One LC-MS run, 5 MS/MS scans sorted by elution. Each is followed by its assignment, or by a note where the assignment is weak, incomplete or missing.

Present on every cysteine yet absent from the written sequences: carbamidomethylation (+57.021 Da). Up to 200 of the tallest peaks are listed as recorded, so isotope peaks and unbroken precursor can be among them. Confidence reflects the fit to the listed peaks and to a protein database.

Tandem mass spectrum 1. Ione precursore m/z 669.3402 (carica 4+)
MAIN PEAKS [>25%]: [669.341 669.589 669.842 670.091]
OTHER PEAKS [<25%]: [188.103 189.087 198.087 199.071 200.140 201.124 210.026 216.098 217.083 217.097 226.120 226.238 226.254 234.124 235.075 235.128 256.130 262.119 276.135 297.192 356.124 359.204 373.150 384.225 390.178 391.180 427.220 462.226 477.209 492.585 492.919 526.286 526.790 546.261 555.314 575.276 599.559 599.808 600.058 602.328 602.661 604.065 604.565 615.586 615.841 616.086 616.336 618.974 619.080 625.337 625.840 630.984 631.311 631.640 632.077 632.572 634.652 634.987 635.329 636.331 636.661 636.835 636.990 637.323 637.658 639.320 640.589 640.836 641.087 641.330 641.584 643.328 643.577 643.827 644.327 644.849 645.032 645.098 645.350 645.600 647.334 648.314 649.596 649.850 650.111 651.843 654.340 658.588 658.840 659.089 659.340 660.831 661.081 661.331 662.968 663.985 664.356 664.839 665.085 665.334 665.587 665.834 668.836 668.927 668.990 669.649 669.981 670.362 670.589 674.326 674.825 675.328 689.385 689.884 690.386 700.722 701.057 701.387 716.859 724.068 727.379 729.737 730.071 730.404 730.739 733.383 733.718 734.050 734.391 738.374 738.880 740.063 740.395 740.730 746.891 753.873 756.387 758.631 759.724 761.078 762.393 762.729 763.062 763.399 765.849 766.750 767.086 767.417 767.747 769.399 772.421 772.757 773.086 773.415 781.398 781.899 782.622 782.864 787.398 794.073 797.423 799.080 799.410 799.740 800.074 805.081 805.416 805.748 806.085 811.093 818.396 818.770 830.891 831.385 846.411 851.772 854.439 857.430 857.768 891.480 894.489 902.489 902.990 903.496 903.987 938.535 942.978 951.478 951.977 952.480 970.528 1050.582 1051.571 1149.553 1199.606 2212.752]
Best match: NFQSPAKPLTDKPTPELNRT[Phospho]PSR [good, 95%]
Modified residues: phosphorylation on T20; Species: Arabidopsis thaliana; Order not shown by the fragments: N1-F2, P5-K7, P8-L9, T10-D11, P13-T14, P15-E16, L17-T20, P21-R23
Annotated peaks: 188.10 -> internal-QS-CO | 189.09 -> internal-TD-CO | 198.09 -> internal-QS-H2O | 199.07 -> internal-TD-H2O | 200.14 -> internal-AK | 216.10 -> internal-QS | 217.08 -> internal-TD | 234.12 -> a2+ | 235.13 -> a2+ isotope | 256.13 -> internal-SPA | 262.12 -> b2+ | 276.14 -> internal-FQ | 297.19 -> internal-PAK | 359.20 -> y3+ | 373.15 -> b3-NH3+ | 384.23 -> internal-SPAK | 390.18 -> b3+ | 391.18 -> b3+ isotope | 427.22 -> internal-PLTD | 462.23 -> y7++ | 477.21 -> b4+ | 492.59 -> y12+++ | 492.92 -> y12+++ isotope | 526.29 -> y9-H3PO4++ | 526.79 -> y9-H3PO4++ isotope | 555.31 -> internal-PLTDK | 575.28 -> y9++ | 604.07 -> y21++++ | 625.34 -> y11-H3PO4++ | 625.84 -> y11-H3PO4++ isotope | 634.65 -> y16+++ | 634.99 -> y16+++ isotope | 644.85 -> parent-H3PO4++++ | 645.10 -> parent-H3PO4++++ isotope | 645.35 -> parent-H3PO4++++ 2nd isotope | 645.60 -> parent-H3PO4++++ 3rd isotope | 664.36 -> b12++ | 664.84 -> parent-H2O++++ | 665.09 -> parent-NH3++++ | 665.33 -> parent-NH3++++ isotope | 665.59 -> parent-NH3++++ 2nd isotope | 665.83 -> parent-NH3++++ 3rd isotope | 669.34 -> parent++++ | 669.59 -> parent++++ isotope | 669.84 -> parent++++ 2nd isotope | 670.09 -> parent++++ 3rd isotope | 674.33 -> y11++ | 674.83 -> y11++ isotope | 675.33 -> y11++ 2nd isotope | 689.39 -> y12-H3PO4++ | 689.88 -> y12-H3PO4++ isotope | 690.39 -> y12-H3PO4++ 2nd isotope | 733.38 -> y19+++ | 733.72 -> y19+++ isotope | 734.05 -> y19+++ 2nd isotope | 734.39 -> y19+++ 3rd isotope | 738.37 -> y12++ | 738.88 -> y12++ isotope | 746.89 -> y13-H3PO4++ | 762.39 -> y20+++ | 762.73 -> y20+++ isotope | 763.06 -> y20+++ 2nd isotope | 763.40 -> y20+++ 3rd isotope | 797.42 -> y14-H3PO4++ | 846.41 -> y14++ | 902.49 -> y16-H3PO4++ | 902.99 -> y16-H3PO4++ isotope | 903.50 -> y16-H3PO4++ 2nd isotope | 951.48 -> y16++ | 951.98 -> y16++ isotope | 952.48 -> y16++ 2nd isotope | 1050.58 -> y19-H3PO4++ | 1051.57 -> y9-H3PO4+ | 1149.55 -> y9+ | 1199.61 -> b11+

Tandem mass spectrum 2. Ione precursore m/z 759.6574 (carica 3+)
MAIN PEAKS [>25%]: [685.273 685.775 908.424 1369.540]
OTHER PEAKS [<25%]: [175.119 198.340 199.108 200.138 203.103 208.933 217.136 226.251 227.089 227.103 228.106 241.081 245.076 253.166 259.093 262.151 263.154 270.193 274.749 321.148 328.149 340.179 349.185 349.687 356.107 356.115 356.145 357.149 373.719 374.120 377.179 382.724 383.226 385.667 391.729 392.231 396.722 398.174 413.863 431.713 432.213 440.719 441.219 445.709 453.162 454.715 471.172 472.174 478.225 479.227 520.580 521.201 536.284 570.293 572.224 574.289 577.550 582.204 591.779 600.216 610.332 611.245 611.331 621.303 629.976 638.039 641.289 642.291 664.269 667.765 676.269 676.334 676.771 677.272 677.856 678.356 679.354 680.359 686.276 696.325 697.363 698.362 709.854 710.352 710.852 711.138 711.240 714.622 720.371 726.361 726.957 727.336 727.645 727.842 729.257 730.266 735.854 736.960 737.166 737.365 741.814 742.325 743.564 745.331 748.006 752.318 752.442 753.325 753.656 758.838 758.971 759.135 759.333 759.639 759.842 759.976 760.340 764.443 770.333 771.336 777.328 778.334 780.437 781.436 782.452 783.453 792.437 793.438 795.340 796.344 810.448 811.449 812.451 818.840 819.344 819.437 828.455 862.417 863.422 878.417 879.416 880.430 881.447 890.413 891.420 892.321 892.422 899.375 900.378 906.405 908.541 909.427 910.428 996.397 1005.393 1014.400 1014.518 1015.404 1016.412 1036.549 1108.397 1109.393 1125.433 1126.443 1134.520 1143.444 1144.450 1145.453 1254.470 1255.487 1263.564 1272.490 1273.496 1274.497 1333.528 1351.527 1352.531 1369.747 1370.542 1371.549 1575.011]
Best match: LRPS[Phospho]SSSIPEEDEEYTDSR [tentative, 40%]; else LRPSS[Phospho]SSIPEEDEEYTDSR [speculative, 35%]; else LRPSSS[Phospho]SIPEEDEEYTDSR [speculative, 20%]
The fragments leave the site open.
Annotated peaks (first sequence): 175.12 -> y1+ | 199.11 -> internal-PE-CO | 227.10 -> internal-PE | 228.11 -> internal-PE isotope | 241.08 -> internal-EE-H2O | 245.08 -> internal-ED | 253.17 -> b2-NH3+ | 259.09 -> internal-EE | 262.15 -> y2+ | 263.15 -> y2+ isotope | 270.19 -> b2+ | 321.15 -> y5++ | 349.19 -> b7-H3PO4++ | 349.69 -> b7-H3PO4++ isotope | 356.11 -> internal-EED-H2O | 356.15 -> internal-PEE | 357.15 -> internal-PEE isotope | 374.12 -> internal-EED | 377.18 -> y3+ | 385.67 -> y6++ | 398.17 -> b7++ | 445.71 -> b8-H2O++ | 454.72 -> b8++ | 471.17 -> internal-PEED | 472.17 -> internal-PEED isotope | 478.23 -> y4+ | 479.23 -> y4+ isotope | 572.22 -> y9++ | 600.22 -> internal-PEEDE | 610.33 -> b6-H3PO4+ | 611.33 -> b6-H3PO4+ isotope | 641.29 -> y5+ | 642.29 -> y5+ isotope | 676.27 -> y11-H2O++ | 676.77 -> y11-H2O++ isotope | 677.27 -> y11-H2O++ 2nd isotope | 685.27 -> y11++ | 685.78 -> y11++ isotope | 686.28 -> y11++ 2nd isotope | 697.36 -> b7-H3PO4+ | 698.36 -> b7-H3PO4+ isotope | 729.26 -> internal-PEEDEE | 730.27 -> internal-PEEDEE isotope | 741.81 -> y12++ | 752.32 -> y6-H2O+ | 770.33 -> y6+ | 771.34 -> y6+ isotope | 777.33 -> b7-H2O+ | 778.33 -> b7-H2O+ isotope | 795.34 -> b7+ | 796.34 -> b7+ isotope | 810.45 -> b8-H3PO4+ | 811.45 -> b8-H3PO4+ isotope | 812.45 -> b8-H3PO4+ 2nd isotope | 818.84 -> b14++ | 819.34 -> b14++ isotope | 880.43 -> a8+ | 890.41 -> b8-H2O+ | 891.42 -> b8-H2O+ isotope | 892.42 -> b8-H2O+ 2nd isotope | 899.38 -> y7+ | 900.38 -> y7+ isotope | 908.42 -> b8+ | 909.43 -> b8+ isotope | 910.43 -> b8+ 2nd isotope | 996.40 -> y8-H2O+ | 1014.40 -> y8+ | 1015.40 -> y8+ isotope | 1016.41 -> y8+ 2nd isotope | 1036.55 -> b10-H3PO4+ | 1125.43 -> y9-H2O+ | 1126.44 -> y9-H2O+ isotope | 1134.52 -> b10+ | 1143.44 -> y9+ | 1144.45 -> y9+ isotope | 1145.45 -> y9+ 2nd isotope | 1254.47 -> y10-H2O+ | 1263.56 -> b11+ | 1272.49 -> y10+ | 1273.50 -> y10+ isotope | 1274.50 -> y10+ 2nd isotope | 1351.53 -> y11-H2O+ | 1352.53 -> y11-H2O+ isotope | 1369.54 -> y11+ | 1370.54 -> y11+ isotope | 1371.55 -> y11+ 2nd isotope

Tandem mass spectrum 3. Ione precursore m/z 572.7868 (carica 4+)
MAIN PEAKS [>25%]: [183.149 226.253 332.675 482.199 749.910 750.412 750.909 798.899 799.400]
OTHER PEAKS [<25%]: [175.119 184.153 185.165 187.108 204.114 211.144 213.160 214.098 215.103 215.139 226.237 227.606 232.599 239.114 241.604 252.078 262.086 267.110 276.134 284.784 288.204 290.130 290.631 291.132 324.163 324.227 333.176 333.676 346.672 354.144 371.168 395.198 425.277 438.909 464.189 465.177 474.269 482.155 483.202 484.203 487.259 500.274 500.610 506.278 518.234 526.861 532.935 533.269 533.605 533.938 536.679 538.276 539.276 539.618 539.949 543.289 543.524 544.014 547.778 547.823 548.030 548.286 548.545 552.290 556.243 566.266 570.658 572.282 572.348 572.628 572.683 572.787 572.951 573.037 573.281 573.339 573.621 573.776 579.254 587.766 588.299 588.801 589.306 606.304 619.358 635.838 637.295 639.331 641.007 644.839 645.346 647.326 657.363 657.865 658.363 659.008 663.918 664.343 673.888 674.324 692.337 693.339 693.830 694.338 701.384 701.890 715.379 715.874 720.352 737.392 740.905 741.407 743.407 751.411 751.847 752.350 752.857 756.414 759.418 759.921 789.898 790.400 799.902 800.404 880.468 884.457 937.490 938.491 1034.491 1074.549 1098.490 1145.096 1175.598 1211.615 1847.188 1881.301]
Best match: HESQPIPLLTHGHTVS[Phospho]GEIR [fair, 75%]; else HESQPIPLLTHGHT[Phospho]VSGEIR [speculative, 25%]
The fragments leave the site open.
Annotated peaks (first sequence): 175.12 -> y1+ | 183.15 -> internal-PI-CO | 184.15 -> internal-PI-CO isotope | 211.14 -> internal-PI | 215.14 -> internal-LT | 232.60 -> b4-H2O++ | 239.11 -> a2+ | 241.60 -> b4++ | 267.11 -> b2+ | 288.20 -> y2+ | 290.13 -> b5++ | 290.63 -> b5++ isotope | 291.13 -> b5++ 2nd isotope | 324.23 -> internal-IPL | 346.67 -> b6++ | 354.14 -> b3+ | 395.20 -> b7++ | 425.28 -> internal-PLLT | 464.19 -> b4-H2O+ | 465.18 -> b4-NH3+ | 474.27 -> y4+ | 482.20 -> b4+ | 483.20 -> b4+ isotope | 484.20 -> b4+ 2nd isotope | 518.23 -> y9++ | 532.94 -> y14+++ | 533.27 -> y14+++ isotope | 533.61 -> y14+++ 2nd isotope | 533.94 -> y14+++ 3rd isotope | 543.29 -> y5-H3PO4+ | 572.79 -> parent++++ | 573.04 -> parent++++ isotope | 579.25 -> b5+ | 588.30 -> y11-H3PO4++ | 588.80 -> y11-H3PO4++ isotope | 589.31 -> y11-H3PO4++ 2nd isotope | 619.36 -> internal-PLLTHG | 637.30 -> y11++ | 644.84 -> y12-H3PO4++ | 645.35 -> y12-H3PO4++ isotope | 647.33 -> b12-NH3++ | 664.34 -> a6+ | 674.32 -> b6-H2O+ | 692.34 -> b6+ | 693.34 -> b6+ isotope | 693.83 -> y12++ | 694.34 -> y12++ isotope | 701.38 -> y13-H3PO4++ | 701.89 -> y13-H3PO4++ isotope | 715.38 -> b13-H2O++ | 743.41 -> y7-H3PO4+ | 749.91 -> y14-H3PO4++ | 750.41 -> y14-H3PO4++ isotope | 750.91 -> y14-H3PO4++ 2nd isotope | 751.41 -> y14-H3PO4++ 3rd isotope | 789.90 -> y14-H2O++ | 790.40 -> y14-H2O++ isotope | 798.90 -> y14++ | 799.40 -> y14++ isotope | 799.90 -> y14++ 2nd isotope | 800.40 -> y14++ 3rd isotope | 880.47 -> y8-H3PO4+ | 884.46 -> b8-H2O+ | 937.49 -> y9-H3PO4+ | 938.49 -> y9-H3PO4+ isotope | 1074.55 -> y10-H3PO4+ | 1175.60 -> y11-H3PO4+

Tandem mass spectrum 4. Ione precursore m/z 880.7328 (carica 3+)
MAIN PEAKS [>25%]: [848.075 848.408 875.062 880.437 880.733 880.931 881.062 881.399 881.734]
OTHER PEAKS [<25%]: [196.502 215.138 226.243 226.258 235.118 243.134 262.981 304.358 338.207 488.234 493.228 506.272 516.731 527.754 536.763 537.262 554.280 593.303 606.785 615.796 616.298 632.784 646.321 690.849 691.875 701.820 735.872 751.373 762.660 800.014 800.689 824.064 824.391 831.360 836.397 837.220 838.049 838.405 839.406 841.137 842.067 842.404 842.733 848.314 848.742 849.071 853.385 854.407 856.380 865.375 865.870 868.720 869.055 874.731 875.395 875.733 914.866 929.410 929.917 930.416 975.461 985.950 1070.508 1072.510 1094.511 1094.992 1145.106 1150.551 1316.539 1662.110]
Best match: ELLSELKS[Phospho]EEGDGTPHSSASPFSR [firm, 98%]
Modified residues: phosphorylation on S8; Order not shown by the fragments: E1-L2, L3-E10, G11-D12, G13-T14, S18-A19, P21-R24
Annotated peaks: 215.14 -> a2+ | 235.12 -> internal-PH | 243.13 -> b2+ | 338.21 -> b3-H2O+ | 488.23 -> y9++ | 506.27 -> y4+ | 527.75 -> y10-H2O++ | 536.76 -> y10++ | 537.26 -> y10++ isotope | 554.28 -> b5-H2O+ | 593.30 -> y5+ | 606.79 -> y12-H2O++ | 615.80 -> y12++ | 616.30 -> y12++ isotope | 701.82 -> y14++ | 751.37 -> y7+ | 838.41 -> y8+ | 839.41 -> y8+ isotope | 848.08 -> parent-H3PO4+++ | 848.41 -> parent-H3PO4+++ isotope | 848.74 -> parent-H3PO4+++ 2nd isotope | 849.07 -> parent-H3PO4+++ 3rd isotope | 865.38 -> y17-H3PO4++ | 865.87 -> y17-H3PO4++ isotope | 874.73 -> parent-H2O+++ | 875.06 -> parent-H2O+++ isotope | 875.40 -> parent-H2O+++ 2nd isotope | 875.73 -> parent-H2O+++ 3rd isotope | 880.73 -> parent+++ | 881.06 -> parent+++ isotope | 881.40 -> parent+++ 2nd isotope | 881.73 -> parent+++ 3rd isotope | 975.46 -> y9+ | 1072.51 -> y10+ | 1150.55 -> y22-H3PO4++

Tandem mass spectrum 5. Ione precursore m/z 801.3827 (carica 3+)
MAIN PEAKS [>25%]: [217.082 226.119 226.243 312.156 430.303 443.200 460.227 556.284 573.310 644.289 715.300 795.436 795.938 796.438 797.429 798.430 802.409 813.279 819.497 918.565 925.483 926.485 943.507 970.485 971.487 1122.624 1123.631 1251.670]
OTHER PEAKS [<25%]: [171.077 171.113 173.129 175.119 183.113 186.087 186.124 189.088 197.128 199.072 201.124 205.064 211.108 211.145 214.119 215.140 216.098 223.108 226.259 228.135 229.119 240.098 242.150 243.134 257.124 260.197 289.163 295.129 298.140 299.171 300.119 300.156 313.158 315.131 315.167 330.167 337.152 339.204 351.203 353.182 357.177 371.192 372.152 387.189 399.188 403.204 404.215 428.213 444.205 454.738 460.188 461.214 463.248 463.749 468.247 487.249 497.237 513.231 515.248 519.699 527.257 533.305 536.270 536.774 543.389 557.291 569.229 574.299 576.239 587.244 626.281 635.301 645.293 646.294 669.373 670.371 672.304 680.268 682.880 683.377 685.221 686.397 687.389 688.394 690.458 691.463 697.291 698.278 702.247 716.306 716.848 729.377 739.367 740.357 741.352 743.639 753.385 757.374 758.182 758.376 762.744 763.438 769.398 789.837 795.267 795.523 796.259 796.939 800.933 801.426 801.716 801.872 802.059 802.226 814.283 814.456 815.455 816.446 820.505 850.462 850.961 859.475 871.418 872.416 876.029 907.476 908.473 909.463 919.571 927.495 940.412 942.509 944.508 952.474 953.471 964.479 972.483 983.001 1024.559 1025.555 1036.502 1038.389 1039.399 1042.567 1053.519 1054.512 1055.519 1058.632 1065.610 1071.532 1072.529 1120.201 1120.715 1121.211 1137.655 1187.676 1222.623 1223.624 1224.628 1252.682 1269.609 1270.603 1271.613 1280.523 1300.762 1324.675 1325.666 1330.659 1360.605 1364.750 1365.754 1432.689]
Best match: TNS[Phospho]SSQQPQLEGM[Oxidation]VEFIGLLK [tentative, 40%]; else TNSS[Phospho]SQQPQLEGM[Oxidation]VEFIGLLK [speculative, 35%]; else TNSSS[Phospho]QQPQLEGM[Oxidation]VEFIGLLK [speculative, 20%]
The fragments leave the site open.
Annotated peaks (first sequence): 199.07 -> b2-NH3+ | 216.10 -> b2+ | 260.20 -> y2+ | 300.16 -> internal-LEG | 339.20 -> internal-PQL | 353.18 -> internal-QLE-H2O | 371.19 -> internal-QLE | 372.15 -> b4-H3PO4+ | 428.21 -> internal-QLEG | 430.30 -> y4+ | 468.25 -> internal-PQLE | 533.31 -> y9++ | 543.39 -> y5+ | 587.24 -> b6-H3PO4+ | 672.30 -> internal-PQLEGM[Oxidation] | 682.88 -> y12++ | 683.38 -> y12++ isotope | 685.22 -> b6+ | 690.46 -> y6+ | 691.46 -> y6+ isotope | 715.30 -> b7-H3PO4+ | 716.31 -> b7-H3PO4+ isotope | 763.44 -> y14-CH4SO++ | 795.27 -> b7-H2O+ | 795.44 -> y14++ | 795.94 -> y14++ isotope | 796.26 -> b7-NH3+ | 796.44 -> y14++ 2nd isotope | 796.94 -> y14++ 3rd isotope | 813.28 -> b7+ | 814.28 -> b7+ isotope | 819.50 -> y7+ | 820.51 -> y7+ isotope | 850.46 -> y15-H2O++ | 850.96 -> y15-H2O++ isotope | 918.57 -> y8+ | 919.57 -> y8+ isotope | 940.41 -> b9-H3PO4+ | 1038.39 -> b9+ | 1039.40 -> b9+ isotope | 1058.63 -> y10-CH4SO+ | 1065.61 -> y9+ | 1122.62 -> y10+ | 1123.63 -> y10+ isotope | 1187.68 -> y11-CH4SO+ | 1251.67 -> y11+ | 1252.68 -> y11+ isotope | 1280.52 -> b11+ | 1300.76 -> y12-CH4SO+ | 1364.75 -> y12+ | 1365.75 -> y12+ isotope
Likely also present: DTLGQEINVTCEVQQLLGNNR (3+, m/z 801.07): 175.12 -> y1+ | 217.08 -> b2+ | 289.16 -> y2+ | 330.17 -> b3+ | 387.19 -> b4+ | 403.20 -> y3+ | 460.23 -> y4+ | 515.25 -> b5+ | 573.31 -> y5+ | 644.29 -> b6+ | 686.40 -> y6+ | 757.37 -> b7+ | 814.46 -> y7+ | 871.42 -> b8+ | 942.51 -> y8+ | 970.49 -> b9+ | 1071.53 -> b10+ | 1330.66 -> y11+ | 1360.61 -> b12+

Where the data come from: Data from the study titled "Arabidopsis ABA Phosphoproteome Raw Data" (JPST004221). Species: Arabidopsis thaliana. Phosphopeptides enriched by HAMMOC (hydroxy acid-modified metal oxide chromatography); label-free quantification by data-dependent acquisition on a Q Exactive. The sample: strain: Col-0; genotype: wild type; material: shoot; treatment: abscisic acid (ABA); dose: 50 µM; time: 90 min; extract: phosphopeptide enrichment (HAMMOC). Protease: trypsin. Spectra were acquired by HCD fragmentation; the instrument was Q Exactive.